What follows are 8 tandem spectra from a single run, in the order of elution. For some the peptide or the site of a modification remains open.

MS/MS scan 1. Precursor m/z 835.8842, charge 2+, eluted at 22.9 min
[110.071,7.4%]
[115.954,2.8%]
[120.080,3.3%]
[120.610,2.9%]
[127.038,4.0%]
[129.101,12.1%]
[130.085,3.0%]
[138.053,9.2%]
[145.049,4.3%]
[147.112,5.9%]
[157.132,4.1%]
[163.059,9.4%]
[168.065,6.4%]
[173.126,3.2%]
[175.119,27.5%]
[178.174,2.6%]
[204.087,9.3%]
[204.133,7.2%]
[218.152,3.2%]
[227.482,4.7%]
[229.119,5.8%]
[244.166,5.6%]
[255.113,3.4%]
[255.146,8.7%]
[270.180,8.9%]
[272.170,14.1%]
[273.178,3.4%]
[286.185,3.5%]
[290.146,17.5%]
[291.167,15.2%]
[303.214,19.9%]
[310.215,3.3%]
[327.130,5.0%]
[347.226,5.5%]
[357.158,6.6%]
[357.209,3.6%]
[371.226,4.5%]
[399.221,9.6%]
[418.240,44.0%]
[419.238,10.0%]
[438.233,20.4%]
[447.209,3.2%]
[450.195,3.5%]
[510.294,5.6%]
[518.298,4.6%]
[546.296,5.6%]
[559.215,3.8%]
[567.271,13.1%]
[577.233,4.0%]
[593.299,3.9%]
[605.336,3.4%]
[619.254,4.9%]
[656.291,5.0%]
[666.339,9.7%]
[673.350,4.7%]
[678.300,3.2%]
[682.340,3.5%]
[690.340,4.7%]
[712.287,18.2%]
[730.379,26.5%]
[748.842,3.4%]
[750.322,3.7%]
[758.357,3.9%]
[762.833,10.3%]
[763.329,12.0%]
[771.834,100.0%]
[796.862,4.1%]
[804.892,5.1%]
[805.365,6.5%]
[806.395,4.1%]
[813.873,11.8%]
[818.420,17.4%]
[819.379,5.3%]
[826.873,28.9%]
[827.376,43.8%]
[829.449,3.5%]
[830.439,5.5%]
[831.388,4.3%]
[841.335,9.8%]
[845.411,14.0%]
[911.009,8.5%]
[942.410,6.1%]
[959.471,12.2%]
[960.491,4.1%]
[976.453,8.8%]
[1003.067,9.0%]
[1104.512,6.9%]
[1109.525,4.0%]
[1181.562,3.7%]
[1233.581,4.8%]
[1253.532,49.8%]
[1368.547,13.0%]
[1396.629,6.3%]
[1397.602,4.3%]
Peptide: LGQEFDEVTPDDRK with a sodium ion in place of a proton (+21.982 Da) (unlocalised)
Chance of being right: 35%
Peaks accounted for: imm(F) = 120.080, y1-H2O = 129.101, y1-NH3 = 130.085, y1 = 147.112, y2-NH3 = 286.185, y2 = 303.214, y3 = 418.240, b4 = 450.195, y11-NH3 2+ = 678.300, b6 = 712.287, b13 2+ = 762.833, b13 2+ M+1 = 763.329, parent-H2O 2+ = 826.873, parent-NH3 2+ = 827.376, y7 = 830.439, b7 = 841.335, y8 = 959.471, b11 = 1253.532, b12 = 1368.547

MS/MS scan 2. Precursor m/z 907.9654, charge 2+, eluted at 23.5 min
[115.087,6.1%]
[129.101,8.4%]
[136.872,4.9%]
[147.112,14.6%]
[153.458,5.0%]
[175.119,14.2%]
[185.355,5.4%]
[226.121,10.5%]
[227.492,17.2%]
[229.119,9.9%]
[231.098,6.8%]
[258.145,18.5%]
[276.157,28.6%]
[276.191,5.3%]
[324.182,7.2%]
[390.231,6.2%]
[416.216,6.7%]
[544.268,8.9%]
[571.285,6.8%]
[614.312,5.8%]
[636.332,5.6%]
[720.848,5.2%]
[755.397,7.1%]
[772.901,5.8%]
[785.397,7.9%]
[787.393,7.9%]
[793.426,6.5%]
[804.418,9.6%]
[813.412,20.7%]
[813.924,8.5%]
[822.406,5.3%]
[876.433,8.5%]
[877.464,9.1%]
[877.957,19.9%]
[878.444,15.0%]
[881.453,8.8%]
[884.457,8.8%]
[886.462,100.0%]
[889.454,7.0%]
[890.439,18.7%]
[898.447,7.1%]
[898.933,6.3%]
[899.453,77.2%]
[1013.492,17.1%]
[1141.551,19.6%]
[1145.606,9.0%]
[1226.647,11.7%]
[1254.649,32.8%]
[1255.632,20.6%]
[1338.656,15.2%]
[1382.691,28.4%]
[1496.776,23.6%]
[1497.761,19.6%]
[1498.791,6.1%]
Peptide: VELQREEEQLQREK with an M+1 precursor
Chance of being right: 80%
Not ruled out: VELQREEEQLQ(deam)REK 10%
Deamidation and a 13C precursor both add about 1 Da.
Peaks accounted for (best match): y1-H2O = 129.101, y1 = 147.112, b2 = 229.119, y2-H2O = 258.145, y2 = 276.157, b9 2+ = 571.285, b6 = 755.397, y12 2+ = 793.426, b7 = 884.457, b8 = 1013.492, b9 = 1141.551, a10 = 1226.647, b10 = 1254.649, b11 = 1382.691

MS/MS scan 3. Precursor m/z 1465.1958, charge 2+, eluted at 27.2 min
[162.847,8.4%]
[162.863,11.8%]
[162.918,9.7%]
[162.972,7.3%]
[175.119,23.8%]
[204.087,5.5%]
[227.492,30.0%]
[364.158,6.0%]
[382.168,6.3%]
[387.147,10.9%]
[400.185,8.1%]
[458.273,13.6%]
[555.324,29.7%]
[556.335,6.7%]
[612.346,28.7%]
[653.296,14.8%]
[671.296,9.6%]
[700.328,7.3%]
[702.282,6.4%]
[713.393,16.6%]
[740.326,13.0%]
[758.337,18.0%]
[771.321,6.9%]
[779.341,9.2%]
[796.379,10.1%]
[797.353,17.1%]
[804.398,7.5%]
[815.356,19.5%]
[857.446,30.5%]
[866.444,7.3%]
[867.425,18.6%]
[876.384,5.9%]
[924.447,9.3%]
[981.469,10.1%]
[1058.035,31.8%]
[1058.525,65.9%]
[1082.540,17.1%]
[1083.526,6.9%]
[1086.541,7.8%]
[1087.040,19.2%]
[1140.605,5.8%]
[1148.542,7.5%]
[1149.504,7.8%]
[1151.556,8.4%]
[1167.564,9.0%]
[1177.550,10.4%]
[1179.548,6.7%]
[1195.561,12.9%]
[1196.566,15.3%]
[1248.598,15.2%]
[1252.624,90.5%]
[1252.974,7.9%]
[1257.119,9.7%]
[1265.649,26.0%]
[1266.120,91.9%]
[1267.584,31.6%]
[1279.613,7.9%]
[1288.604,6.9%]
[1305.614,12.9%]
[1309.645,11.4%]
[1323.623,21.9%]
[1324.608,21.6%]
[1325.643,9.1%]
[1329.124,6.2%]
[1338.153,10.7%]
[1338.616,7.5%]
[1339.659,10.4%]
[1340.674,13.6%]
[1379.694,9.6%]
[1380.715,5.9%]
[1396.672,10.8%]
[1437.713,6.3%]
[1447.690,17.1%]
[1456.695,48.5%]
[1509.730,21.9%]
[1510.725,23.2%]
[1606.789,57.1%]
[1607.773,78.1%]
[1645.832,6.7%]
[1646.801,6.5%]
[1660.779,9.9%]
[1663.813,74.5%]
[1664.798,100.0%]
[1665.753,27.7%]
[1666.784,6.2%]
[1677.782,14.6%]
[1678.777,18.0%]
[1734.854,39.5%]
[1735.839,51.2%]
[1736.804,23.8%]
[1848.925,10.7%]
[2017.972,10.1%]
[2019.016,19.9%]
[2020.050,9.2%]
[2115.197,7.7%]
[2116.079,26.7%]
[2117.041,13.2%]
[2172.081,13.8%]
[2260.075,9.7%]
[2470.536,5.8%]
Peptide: GPTGSP(ox)GTSGPP(ox)GLAGPP(ox)GSP(ox)GPQGSTGPP(ox)GIR
Chance of being right: 65%
Peaks accounted for: y1 = 175.119, b5-H2O = 382.168, b5 = 400.185, y4 = 458.273, y5 = 555.324, y6 = 612.346, b8-H2O = 653.296, b8 = 671.296, y7 = 713.393, b9-H2O = 740.326, b9 = 758.337, b10-H2O = 797.353, b10 = 815.356, y9 = 857.446, y23 2+ = 1058.035, y11 = 1082.540, y24 2+ = 1086.541, y24 2+ M+1 = 1087.040, a14 = 1167.564, b14-H2O = 1177.550, b14 = 1195.561, b14 M+1 = 1196.566, b15-H2O = 1248.598, y13 = 1252.624, y28-NH3 2+ = 1257.119, b16-H2O = 1305.614, b16 = 1323.623, y30-NH3 2+ = 1329.124, y14 = 1339.659, y15 = 1396.672, parent-NH3 2+ = 1456.695, y16 = 1509.730, y16 M+1 = 1510.725, y17 = 1606.789, y18-NH3 = 1646.801, y18 = 1663.813, b20 = 1677.782, b20 M+1 = 1678.777, y19 = 1734.854, y22 = 2017.972, y24 = 2172.081

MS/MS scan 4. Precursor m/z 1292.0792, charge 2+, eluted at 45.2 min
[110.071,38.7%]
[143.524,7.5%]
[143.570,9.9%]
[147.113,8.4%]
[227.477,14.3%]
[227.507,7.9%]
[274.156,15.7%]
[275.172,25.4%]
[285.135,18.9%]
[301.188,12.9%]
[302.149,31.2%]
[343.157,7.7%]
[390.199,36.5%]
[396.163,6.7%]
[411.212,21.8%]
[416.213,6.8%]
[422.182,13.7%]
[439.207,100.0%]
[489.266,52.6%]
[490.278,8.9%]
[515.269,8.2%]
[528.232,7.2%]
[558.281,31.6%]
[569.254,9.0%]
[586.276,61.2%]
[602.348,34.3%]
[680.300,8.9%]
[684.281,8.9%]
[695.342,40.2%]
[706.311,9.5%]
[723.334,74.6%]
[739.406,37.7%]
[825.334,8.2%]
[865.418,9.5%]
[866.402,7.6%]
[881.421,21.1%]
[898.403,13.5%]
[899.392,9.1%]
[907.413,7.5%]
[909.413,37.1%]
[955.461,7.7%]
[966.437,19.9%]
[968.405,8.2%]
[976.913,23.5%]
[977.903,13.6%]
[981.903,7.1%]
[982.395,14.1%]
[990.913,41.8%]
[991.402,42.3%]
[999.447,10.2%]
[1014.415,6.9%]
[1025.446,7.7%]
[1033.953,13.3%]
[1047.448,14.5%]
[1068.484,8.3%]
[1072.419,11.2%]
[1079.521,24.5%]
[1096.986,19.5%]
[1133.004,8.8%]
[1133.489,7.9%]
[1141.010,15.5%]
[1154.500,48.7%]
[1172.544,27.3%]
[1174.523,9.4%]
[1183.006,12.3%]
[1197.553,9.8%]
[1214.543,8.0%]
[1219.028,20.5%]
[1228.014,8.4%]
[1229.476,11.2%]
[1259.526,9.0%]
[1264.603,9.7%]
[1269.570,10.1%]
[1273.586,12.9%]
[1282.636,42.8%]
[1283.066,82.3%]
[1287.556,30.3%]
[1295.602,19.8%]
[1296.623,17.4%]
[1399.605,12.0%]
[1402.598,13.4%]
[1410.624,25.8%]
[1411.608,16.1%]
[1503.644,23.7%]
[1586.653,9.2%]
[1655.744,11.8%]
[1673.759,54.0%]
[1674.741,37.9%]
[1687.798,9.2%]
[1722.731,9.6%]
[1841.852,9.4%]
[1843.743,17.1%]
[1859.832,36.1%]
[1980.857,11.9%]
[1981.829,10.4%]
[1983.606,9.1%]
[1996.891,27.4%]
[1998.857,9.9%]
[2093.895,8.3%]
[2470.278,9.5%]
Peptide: NHHVHLC(cam)PWSSFDGAESNMDIK with an M+2 precursor
Chance of being right: 25%
Not ruled out: GGDKSAAGQAQGSGDGPPHC(cam)TSAGTRR 25%; N(deam)HHVHLC(cam)PWSSFDGAESNMDIK with an M+1 precursor 10%
Peaks accounted for (best match): imm(H) = 110.071, y1 = 147.113, b7 = 898.403, y8 = 907.413, y18 2+ = 1047.448, y19 2+ = 1096.986, y14 = 1586.653, y16 = 1843.743, y18 = 2093.895

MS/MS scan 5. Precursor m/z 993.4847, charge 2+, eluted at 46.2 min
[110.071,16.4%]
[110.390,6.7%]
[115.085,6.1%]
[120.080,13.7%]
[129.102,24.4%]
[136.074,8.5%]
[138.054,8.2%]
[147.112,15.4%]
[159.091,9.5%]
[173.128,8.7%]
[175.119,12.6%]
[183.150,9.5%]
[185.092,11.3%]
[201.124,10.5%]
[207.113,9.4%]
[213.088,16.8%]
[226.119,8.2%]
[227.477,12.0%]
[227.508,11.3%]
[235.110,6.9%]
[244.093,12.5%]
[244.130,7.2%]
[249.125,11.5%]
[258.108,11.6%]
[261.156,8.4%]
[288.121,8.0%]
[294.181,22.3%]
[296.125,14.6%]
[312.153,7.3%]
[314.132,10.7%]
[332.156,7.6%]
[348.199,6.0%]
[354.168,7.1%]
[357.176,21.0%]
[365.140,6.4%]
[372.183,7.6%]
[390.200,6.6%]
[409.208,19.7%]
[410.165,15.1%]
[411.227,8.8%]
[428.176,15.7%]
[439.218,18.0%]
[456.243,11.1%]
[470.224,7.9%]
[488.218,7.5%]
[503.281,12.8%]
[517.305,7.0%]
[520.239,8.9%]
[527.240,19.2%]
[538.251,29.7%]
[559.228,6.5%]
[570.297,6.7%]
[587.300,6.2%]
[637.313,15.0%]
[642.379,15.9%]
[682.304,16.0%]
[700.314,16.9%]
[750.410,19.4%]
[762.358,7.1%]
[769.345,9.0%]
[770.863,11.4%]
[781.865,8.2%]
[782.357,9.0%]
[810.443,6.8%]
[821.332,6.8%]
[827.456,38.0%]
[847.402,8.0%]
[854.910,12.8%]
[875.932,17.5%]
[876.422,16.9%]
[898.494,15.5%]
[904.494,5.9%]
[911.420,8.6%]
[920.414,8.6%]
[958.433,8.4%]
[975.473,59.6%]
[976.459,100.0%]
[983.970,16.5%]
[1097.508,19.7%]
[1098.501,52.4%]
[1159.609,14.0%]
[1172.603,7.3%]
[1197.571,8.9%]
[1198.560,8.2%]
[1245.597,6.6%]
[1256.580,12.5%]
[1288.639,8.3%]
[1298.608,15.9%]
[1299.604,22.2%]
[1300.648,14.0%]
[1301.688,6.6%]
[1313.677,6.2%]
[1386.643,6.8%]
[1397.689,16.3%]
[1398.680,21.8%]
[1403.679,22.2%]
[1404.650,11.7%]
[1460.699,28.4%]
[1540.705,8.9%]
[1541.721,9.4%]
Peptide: SFPLHFDENSFFAGNKK with an M+1 precursor
Chance of being right: 75%
Peaks accounted for: imm(H) = 110.071, imm(F) = 120.080, y1-H2O = 129.102, y1 = 147.112, a2 = 207.113, b2 = 235.110, b3 = 332.156, y5 = 517.305, y13-NH3 2+ = 762.358, y13 2+ = 770.863, y15 2+ = 875.932, y8 = 898.494, b16-NH3 2+ = 911.420, parent-H2O 2+ = 983.970, y11 = 1256.580, y12-NH3 = 1386.643, y12 = 1403.679, y13 = 1540.705, y13 M+1 = 1541.721

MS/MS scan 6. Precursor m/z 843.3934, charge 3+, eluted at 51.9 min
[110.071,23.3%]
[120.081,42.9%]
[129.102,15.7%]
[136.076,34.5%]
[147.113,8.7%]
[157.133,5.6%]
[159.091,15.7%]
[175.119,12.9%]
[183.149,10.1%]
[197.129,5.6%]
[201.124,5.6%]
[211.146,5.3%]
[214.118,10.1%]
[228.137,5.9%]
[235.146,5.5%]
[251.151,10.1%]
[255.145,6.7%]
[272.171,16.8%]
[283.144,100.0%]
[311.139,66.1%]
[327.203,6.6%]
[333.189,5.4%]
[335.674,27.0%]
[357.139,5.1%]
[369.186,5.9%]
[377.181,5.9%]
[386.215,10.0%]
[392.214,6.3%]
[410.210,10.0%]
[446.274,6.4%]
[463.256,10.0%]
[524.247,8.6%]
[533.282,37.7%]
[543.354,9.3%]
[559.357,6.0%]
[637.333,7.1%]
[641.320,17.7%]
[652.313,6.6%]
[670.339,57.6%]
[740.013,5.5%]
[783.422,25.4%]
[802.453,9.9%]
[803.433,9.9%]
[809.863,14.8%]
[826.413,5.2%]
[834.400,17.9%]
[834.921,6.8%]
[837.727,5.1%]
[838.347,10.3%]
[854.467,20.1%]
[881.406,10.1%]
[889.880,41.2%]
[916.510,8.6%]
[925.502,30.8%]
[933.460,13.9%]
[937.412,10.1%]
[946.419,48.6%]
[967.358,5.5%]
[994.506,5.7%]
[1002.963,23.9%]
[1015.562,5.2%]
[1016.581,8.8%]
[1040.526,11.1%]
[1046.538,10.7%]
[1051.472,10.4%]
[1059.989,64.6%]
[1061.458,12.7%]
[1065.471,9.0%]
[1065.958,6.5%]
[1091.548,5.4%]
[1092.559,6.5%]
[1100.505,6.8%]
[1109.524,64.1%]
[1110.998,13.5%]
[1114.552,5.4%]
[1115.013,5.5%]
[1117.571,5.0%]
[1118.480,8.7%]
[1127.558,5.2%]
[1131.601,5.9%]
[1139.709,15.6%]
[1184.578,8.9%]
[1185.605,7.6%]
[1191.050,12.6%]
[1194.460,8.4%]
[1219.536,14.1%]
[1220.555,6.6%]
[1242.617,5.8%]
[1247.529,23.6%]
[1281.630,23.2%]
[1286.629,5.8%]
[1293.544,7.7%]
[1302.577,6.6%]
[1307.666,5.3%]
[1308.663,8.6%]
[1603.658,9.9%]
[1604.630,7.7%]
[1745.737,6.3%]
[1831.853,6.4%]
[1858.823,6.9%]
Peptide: FYVNLLC(cam)GEEPGSDAALHFNPR + a sodium ion in place of a proton (+21.982 Da) (site open)
Chance of being right: 90%
Peaks accounted for: imm(H) = 110.071, imm(F) = 120.081, imm(Y) = 136.076, y1 = 175.119, int. VN = 214.118, int. LH = 251.151, y2-NH3 = 255.145, y2 = 272.171, a2 = 283.144, b2 = 311.139, int. VNL = 327.203, y5 2+ = 335.674, int. PGSD = 357.139, y3-NH3 = 369.186, int. YVN = 377.181, y3 = 386.215, y6 2+ = 392.214, b3 = 410.210, y8 2+ = 463.256, b4 = 524.247, y4 = 533.282, b5 = 637.333, y12 2+ = 641.320, y5 = 670.339, y20 3+ = 740.013, y6 = 783.422, y15 2+ = 809.863, y7 = 854.467, y16 2+ = 889.880, y8 = 925.502, y17-H2O 2+ = 937.412, y17 2+ = 946.419, y18 2+ = 1002.963, y9 = 1040.526, y19-NH3 2+ = 1051.472, y19 2+ = 1059.989, y20-H2O 2+ = 1100.505, y20 2+ = 1109.524, y10 = 1127.558, y11 = 1184.578, y21 2+ = 1191.050, a10 = 1219.536, b10 = 1247.529, y12 = 1281.630, b14 = 1603.658, b16 = 1745.737, b17 = 1858.823

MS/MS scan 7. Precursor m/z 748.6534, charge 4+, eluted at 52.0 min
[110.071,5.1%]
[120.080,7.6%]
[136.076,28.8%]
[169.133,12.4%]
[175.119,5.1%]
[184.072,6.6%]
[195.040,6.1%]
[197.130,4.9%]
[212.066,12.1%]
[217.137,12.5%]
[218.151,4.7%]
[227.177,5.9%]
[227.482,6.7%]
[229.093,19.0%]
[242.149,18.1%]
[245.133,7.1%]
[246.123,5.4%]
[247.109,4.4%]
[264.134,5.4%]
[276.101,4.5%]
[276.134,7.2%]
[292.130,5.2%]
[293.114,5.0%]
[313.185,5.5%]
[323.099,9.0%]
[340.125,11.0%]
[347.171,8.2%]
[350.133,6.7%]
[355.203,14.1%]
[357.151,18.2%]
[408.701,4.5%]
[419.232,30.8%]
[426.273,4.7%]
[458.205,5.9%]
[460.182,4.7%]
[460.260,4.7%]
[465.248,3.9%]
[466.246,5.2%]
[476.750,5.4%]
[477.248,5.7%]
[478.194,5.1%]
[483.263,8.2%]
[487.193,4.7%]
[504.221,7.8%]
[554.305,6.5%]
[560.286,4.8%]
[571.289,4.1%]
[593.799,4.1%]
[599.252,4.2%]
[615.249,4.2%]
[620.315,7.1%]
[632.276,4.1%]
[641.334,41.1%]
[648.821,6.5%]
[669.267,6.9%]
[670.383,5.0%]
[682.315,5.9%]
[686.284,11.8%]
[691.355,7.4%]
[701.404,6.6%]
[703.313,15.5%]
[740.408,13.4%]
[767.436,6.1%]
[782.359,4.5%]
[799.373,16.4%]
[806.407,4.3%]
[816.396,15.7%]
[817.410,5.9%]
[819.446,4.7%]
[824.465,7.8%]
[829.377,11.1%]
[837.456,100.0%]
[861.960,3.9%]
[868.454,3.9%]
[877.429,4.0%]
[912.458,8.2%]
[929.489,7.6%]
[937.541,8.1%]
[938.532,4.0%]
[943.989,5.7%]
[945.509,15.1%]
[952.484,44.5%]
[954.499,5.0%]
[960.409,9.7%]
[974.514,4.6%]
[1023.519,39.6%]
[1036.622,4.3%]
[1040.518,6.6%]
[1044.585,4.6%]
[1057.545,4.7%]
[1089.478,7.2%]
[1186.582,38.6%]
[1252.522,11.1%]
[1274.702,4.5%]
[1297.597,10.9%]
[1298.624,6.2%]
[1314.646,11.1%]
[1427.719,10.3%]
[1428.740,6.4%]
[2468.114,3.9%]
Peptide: LGTVRPSSFVANMNEIHTVLGPGEVLPR with an M+1 precursor
Chance of being right: 80%
Peaks accounted for: imm(H) = 110.071, imm(F) = 120.080, y1 = 175.119, y9-H2O 2+ = 460.260, y6 = 670.383, y7 = 767.436, y8 = 824.465, y17-H2O 2+ = 929.489, y9 = 937.541, b9 = 945.509, y19 2+ = 1023.519, y10 = 1036.622, b10 = 1044.585, y12 = 1274.702

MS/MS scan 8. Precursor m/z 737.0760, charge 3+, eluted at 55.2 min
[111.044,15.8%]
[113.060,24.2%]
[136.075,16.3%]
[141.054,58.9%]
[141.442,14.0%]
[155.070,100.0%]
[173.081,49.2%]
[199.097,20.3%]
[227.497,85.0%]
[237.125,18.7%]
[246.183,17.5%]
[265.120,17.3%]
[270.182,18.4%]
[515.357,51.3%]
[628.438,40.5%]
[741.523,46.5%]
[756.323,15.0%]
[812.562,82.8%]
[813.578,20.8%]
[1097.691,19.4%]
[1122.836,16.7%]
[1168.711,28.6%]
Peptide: YPSFADAASKADGLALIGVLVK with an M+3 precursor
Chance of being right: 90%
Formula: C102H164N24O30
Bonds covered: 7 of 21
Peaks accounted for: imm(Y) = 136.075, y2 = 246.183, int. IGV = 270.182, y5 = 515.357, y6 = 628.438, y7 = 741.523, y8 = 812.562, y11 = 1097.691, y12 = 1168.711

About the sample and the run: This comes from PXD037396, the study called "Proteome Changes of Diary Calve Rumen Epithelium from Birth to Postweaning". Organism(s): Bos taurus. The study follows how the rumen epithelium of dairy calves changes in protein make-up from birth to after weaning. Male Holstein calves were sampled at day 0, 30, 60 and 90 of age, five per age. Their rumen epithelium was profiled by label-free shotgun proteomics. Sample conditions: strain: Holstein; material: rumen epithelium. The digest was prepared with trypsin. Fragmentation was carried out by HCD, with Q Exactive HF as the instrument.